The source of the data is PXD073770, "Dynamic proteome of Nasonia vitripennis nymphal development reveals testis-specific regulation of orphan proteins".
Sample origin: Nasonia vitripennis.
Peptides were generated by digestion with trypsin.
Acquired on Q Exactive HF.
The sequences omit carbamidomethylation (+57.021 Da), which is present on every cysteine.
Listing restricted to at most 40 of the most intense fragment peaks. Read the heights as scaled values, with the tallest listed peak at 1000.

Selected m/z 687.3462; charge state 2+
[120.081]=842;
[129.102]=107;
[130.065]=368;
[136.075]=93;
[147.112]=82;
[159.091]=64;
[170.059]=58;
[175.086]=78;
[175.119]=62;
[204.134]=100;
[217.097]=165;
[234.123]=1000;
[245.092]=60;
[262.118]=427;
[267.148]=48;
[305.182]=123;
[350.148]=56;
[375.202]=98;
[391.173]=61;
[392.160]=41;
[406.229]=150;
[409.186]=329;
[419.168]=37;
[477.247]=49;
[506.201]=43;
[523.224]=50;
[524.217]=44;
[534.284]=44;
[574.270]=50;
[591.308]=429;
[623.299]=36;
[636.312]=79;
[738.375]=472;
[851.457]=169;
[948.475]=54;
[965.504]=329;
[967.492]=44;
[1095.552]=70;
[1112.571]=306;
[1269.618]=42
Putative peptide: NFFNLFGQTTGK - very high, 99%
Elemental formula: C64H92N16O18; Calculated mass: 1372.6776 Da; Matched intensity: 81%; Cleavages seen: 10 of 11; Protein match: small monomeric GTPase (100119718, K7IWW9); Location: 144-155; Species: Nasonia vitripennis; Precursor neutral mass: 1372.678 Da
What each peak is: imm F at 120.081, y1-18 at 129.102, y1 at 147.112, y2 at 204.134, a2 at 234.123, b2-17 at 245.092, b2 at 262.118, y3 at 305.182, internal FNL at 375.202, b3-18 at 391.173, b3-17 at 392.160, y4 at 406.229, b3 at 409.186, b4-17 at 506.201, b4 at 523.224, y5 at 534.284, y6 at 591.308, b5 at 636.312, y7 at 738.375, y8 at 851.457, y9-17 at 948.475, y9 at 965.504, y10-17 at 1095.552, y10 at 1112.571